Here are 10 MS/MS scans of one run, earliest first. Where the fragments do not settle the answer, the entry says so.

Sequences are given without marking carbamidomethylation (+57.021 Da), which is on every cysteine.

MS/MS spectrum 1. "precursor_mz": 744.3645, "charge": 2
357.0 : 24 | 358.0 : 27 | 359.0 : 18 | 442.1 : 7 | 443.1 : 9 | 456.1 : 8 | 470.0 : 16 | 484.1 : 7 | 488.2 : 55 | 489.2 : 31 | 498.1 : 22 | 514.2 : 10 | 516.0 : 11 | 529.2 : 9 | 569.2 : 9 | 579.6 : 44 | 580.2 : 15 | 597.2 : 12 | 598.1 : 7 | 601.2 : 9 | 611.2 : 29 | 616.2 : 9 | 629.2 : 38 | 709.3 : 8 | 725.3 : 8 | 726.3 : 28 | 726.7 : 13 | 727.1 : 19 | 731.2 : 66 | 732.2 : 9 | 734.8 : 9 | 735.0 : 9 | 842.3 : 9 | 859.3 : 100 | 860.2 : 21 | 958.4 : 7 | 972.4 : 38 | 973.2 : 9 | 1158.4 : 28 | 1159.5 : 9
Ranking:
- ETVWIQN(deam)QNQAR [0.85]
- ETVWIQNQN(deam)QAR [0.05]
Monoisotopic mass: 1486.7165 Da
Explained intensity: 67%
Order not fixed by the main ion series: E1-V3, N9-R12
Peak annotations (first sequence):
357.0 y3-NH3
470.0 y4-H2O
488.2 y4
498.1 b4-H2O
516.0 b4
579.6 y9 2+
601.2 a5
611.2 b5-H2O
616.2 y5
629.2 b5
731.2 y6
732.2 y6 M+1
842.3 y7-NH3
859.3 y7
860.2 y7 M+1
972.4 y8
973.2 y8 M+1
1158.4 y9
1159.5 y9 M+1

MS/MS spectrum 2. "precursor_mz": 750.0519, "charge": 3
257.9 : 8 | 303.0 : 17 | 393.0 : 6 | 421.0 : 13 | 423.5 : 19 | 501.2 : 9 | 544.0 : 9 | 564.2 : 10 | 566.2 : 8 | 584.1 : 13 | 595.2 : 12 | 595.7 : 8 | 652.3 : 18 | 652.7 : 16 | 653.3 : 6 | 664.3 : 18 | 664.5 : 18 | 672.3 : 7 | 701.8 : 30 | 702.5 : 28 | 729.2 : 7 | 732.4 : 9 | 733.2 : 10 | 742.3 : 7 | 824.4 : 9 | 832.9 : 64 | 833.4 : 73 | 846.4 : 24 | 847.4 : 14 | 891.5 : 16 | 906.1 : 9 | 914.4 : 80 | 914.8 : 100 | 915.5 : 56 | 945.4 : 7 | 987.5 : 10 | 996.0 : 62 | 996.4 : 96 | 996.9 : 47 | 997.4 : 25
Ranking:
- SGLYYYVVNSQKPPFSDKR [0.99]
Monoisotopic mass: 2247.1324 Da
Explained intensity: 46%
Termini: one end was not made by the enzyme
Order not fixed by the main ion series: S1-L3, S10-D17, K18-R19
Peak annotations:
257.9 b3
303.0 y2
393.0 a4
421.0 b4
501.2 y13 3+
566.2 b5-H2O
584.1 b5
595.2 y10 2+
652.7 y11 2+
664.5 y16 3+
701.8 y12 2+ or b12 2+
729.2 b6-H2O
732.4 y6-NH3
832.9 y14 2+
846.4 y7 or b7
914.8 y15 2+
945.4 b8
996.4 y16 2+

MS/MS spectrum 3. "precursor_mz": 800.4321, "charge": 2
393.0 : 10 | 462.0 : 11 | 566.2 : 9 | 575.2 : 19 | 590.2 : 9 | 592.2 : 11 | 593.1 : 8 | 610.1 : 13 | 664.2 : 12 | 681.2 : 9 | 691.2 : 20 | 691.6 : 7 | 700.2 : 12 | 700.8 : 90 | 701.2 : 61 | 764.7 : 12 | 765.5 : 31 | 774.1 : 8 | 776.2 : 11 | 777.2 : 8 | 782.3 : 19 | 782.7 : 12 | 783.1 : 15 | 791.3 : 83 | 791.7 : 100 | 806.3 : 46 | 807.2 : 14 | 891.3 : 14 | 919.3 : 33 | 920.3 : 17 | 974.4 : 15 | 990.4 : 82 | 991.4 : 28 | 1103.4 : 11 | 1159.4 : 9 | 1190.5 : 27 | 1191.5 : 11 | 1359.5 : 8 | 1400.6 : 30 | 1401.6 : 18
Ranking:
- QAPISIALN(deam)TNEVTK [0.90]
- QAPISIALNTN(deam)EVTK [0.05]
Monoisotopic mass: 1598.8516 Da
Explained intensity: 65%
Order not fixed by the main ion series: Q1-A2, P3-I4, N11-K15
Peak annotations (first sequence):
393.0 b4-NH3
590.2 y5
592.2 b6-H2O
610.1 b6
664.2 b7-NH3
681.2 b7
691.2 y6
691.6 y13-H2O 2+
700.8 y13 2+
776.2 b8-H2O
791.7 precursor-H2O 2+
806.3 y7
807.2 y7 M+1
891.3 b9-H2O
919.3 y8
920.3 y8 M+1
990.4 y9
991.4 y9 M+1
1103.4 y10
1190.5 y11
1191.5 y11 M+1
1400.6 y13
1401.6 y13 M+1

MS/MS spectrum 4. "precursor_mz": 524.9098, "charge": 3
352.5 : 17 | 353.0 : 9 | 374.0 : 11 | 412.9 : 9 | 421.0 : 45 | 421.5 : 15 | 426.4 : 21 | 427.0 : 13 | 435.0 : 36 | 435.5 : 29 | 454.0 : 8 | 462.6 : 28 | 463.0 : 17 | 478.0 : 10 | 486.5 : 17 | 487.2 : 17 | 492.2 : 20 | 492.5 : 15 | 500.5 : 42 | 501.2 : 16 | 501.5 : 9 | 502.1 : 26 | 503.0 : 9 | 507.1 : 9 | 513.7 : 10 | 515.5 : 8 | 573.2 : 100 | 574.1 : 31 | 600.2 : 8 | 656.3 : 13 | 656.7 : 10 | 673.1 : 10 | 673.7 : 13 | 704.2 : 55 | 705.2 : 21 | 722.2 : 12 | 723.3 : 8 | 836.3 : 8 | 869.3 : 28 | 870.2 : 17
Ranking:
- FNAHWNVMAQFAH [0.99]
Monoisotopic mass: 1571.7092 Da
Explained intensity: 53%
Protein match: Acyloxyacyl hydrolase (HLI17_17455, A0A7Y2R6I2)
Termini: one end was not made by the enzyme
Order not fixed by the main ion series: F1-N2, A3-V7, A12-H13
Peak annotations:
352.5 y6 2+
374.0 y3
435.0 b7 2+
500.5 b8 2+
502.1 y4
503.0 y4 M+1
573.2 y5
574.1 y5 M+1
600.2 b10 2+
656.7 y11 2+
673.7 b11 2+
704.2 y6
705.2 y6 M+1
869.3 b7
870.2 b7 M+1

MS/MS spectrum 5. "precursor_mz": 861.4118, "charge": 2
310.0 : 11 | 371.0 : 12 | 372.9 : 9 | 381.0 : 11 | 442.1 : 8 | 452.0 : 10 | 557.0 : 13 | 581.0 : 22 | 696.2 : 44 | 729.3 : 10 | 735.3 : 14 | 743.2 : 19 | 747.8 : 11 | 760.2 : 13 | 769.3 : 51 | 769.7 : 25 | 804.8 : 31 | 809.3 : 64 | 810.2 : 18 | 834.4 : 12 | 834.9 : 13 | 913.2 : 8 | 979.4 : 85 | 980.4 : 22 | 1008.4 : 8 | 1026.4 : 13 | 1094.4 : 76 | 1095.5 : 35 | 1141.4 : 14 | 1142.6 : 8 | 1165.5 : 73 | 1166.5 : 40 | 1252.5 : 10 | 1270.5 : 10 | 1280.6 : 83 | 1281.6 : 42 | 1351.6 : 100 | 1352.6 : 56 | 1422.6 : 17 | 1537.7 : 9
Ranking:
- LAN(deam)AADADGLLDEAAYK [0.95]
Monoisotopic mass: 1720.8156 Da
Explained intensity: 90%
Order not fixed by the main ion series: G9-L10, Y16-K17
Peak annotations:
310.0 y2
371.0 b4
381.0 y3
442.1 b5
452.0 y4
557.0 b6
696.2 y6
743.2 b8
760.2 y15-H2O 2+
769.3 y15 2+
804.8 y16 2+
809.3 y7
810.2 y7 M+1
913.2 b10
979.4 y9
980.4 y9 M+1
1008.4 b11-H2O
1026.4 b11
1094.4 y10
1095.5 y10 M+1
1141.4 b12
1142.6 b12 M+1
1165.5 y11
1166.5 y11 M+1
1252.5 b13-H2O
1270.5 b13
1280.6 y12
1281.6 y12 M+1
1351.6 y13
1352.6 y13 M+1
1422.6 y14
1537.7 y15

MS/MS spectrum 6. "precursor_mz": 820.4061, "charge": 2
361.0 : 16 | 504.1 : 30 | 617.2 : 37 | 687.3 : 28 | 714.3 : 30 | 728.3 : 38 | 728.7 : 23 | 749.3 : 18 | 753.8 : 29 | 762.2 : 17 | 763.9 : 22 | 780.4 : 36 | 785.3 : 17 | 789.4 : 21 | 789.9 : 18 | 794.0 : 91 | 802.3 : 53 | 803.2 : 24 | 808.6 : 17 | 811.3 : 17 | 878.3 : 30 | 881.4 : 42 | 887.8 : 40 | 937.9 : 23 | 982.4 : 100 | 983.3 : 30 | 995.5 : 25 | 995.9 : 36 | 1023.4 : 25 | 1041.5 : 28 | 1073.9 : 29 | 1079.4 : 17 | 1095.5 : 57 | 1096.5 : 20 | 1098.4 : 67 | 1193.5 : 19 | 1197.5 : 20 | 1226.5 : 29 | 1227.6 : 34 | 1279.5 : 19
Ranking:
- LANN(deam)MLTTYLGGDAGK [0.55]
- LAN(deam)NMLTTYLGGDAGK [0.40]
Peak annotations (first sequence):
504.1 y6
617.2 y7
728.3 y14 2+
762.2 y8-H2O
763.9 y15 2+
780.4 y8
811.3 precursor-H2O 2+
881.4 y9
982.4 y10
983.3 y10 M+1
1023.4 b9
1095.5 y11
1096.5 y11 M+1
1193.5 b11
1226.5 y12

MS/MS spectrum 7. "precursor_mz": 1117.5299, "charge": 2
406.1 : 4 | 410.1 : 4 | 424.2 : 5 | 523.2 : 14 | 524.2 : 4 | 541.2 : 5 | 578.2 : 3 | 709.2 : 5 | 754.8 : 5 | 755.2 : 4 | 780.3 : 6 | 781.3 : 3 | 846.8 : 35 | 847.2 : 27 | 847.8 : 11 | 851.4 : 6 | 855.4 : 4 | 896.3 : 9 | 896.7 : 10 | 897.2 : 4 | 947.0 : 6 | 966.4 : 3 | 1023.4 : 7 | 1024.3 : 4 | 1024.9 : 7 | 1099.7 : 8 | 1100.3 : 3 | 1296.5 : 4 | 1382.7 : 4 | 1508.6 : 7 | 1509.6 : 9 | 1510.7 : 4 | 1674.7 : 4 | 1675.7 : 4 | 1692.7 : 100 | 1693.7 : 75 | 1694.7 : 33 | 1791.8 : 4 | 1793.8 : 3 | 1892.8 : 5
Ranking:
- AIGVTVPSPDCIGDAAMTAACR picked at isotope +1 [0.99]
Monoisotopic mass: 2232.0337 Da
Explained intensity: 73%
Order not fixed by the main ion series: A1-I2, G3-V4, P7-S8, P9-D10, C11-I12, T18-A19, A20-R22
Peak annotations:
406.1 y3
424.2 b5-H2O
523.2 b6-H2O
524.2 b6-H2O M+1
541.2 b6
578.2 y5
709.2 y6
754.8 y14 2+
780.3 y7
781.3 y7 M+1
846.8 y16 2+
851.4 y8
896.7 y17 2+
947.0 y18 2+
966.4 y9
1023.4 y10
1024.3 y10 M+1
1024.9 y20 2+
1296.5 y12
1382.7 b14
1508.6 y14
1674.7 y16-H2O
1692.7 y16
1693.7 y16 M+1
1791.8 y17
1892.8 y18

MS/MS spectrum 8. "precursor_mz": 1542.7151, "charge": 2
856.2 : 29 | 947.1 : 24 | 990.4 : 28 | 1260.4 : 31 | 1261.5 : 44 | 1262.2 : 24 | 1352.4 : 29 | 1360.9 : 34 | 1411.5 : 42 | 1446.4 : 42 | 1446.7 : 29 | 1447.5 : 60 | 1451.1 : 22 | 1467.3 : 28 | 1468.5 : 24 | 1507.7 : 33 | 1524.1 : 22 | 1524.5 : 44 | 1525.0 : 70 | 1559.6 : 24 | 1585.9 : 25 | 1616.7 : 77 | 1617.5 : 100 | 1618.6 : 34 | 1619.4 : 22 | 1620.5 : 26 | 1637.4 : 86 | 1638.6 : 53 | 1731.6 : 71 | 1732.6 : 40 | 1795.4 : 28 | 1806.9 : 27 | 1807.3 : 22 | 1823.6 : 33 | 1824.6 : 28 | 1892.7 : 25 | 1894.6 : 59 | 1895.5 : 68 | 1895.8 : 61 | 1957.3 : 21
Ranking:
- FETPTSLVDAEYNGIWSQVN(deam)NDLAQSGK [0.30]
- FETPTSLVDAEYNGIWSQVNN(deam)DLAQSGK [0.25]
- FETPTSLVDAEYN(deam)GIWSQVNNDLAQSGK [0.10]
- FETPTSLVDAEYNGIWSQVNNDLAQ(deam)SGK [0.05]
- other [0.30]
Peak annotations (first sequence):
947.1 y9
990.4 b9
1261.5 y12
1447.5 y13
1467.3 b13
1468.5 b13 M+1
1524.5 b14
1617.5 y15
1618.6 y15 M+1
1620.5 b15-NH3
1637.4 b15
1638.6 b15 M+1
1731.6 y16
1732.6 y16 M+1
1823.6 b16
1824.6 b16 M+1
1892.7 b17-H2O
1894.6 y17
1895.5 y17 M+1

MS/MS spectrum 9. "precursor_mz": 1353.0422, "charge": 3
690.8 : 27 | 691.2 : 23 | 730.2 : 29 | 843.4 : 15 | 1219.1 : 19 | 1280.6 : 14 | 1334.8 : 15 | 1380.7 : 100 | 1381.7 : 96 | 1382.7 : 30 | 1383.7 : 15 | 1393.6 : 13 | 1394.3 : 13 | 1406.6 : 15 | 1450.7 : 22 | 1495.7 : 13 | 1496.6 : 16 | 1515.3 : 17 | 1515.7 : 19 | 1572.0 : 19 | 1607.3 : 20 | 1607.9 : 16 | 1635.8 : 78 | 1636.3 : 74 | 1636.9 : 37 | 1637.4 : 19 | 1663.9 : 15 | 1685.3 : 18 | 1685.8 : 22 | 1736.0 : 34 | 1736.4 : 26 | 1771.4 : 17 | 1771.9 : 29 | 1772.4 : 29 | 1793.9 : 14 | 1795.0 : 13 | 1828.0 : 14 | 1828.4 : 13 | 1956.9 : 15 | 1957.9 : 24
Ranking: unknown

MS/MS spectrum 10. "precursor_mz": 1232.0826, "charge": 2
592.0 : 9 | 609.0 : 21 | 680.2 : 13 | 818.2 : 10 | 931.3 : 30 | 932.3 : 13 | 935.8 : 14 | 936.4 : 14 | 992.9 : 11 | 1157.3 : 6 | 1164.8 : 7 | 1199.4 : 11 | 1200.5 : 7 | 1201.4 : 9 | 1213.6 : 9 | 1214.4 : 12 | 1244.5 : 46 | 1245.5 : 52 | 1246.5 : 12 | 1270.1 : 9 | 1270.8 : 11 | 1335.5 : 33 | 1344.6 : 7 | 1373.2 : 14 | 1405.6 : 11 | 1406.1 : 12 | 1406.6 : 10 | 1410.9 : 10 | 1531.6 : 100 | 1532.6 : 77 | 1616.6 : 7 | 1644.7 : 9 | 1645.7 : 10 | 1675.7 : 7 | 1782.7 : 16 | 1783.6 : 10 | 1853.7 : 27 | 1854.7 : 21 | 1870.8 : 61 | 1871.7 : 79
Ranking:
- MAFELPELPYDYEALAPFMSK picked at isotope +1 [0.90]
Monoisotopic mass: 2461.1586 Da
Explained intensity: 63%
Order not fixed by the main ion series: M1-E4, P6-E7, P9-L15, P17-K21
Peak annotations:
592.0 b5
609.0 y5
680.2 y6
818.2 b7
931.3 b8
932.3 b8 M+1
936.4 y16 2+
992.9 y17 2+
1531.6 y13
1532.6 y13 M+1
1644.7 y14
1645.7 y14 M+1
1782.7 b15
1783.6 b15 M+1
1853.7 b16
1854.7 b16 M+1
1870.8 y16
1871.7 y16 M+1

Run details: Sample from Rhizobium cf. leguminosarum. Sample details: material: whole cell lysate; treatment: sulfoquinovose. enzyme=trypsin. Fragmentation: CID; instrument: LTQ Orbitrap Elite. MS2 resolution: low (0.5 m/z tolerance).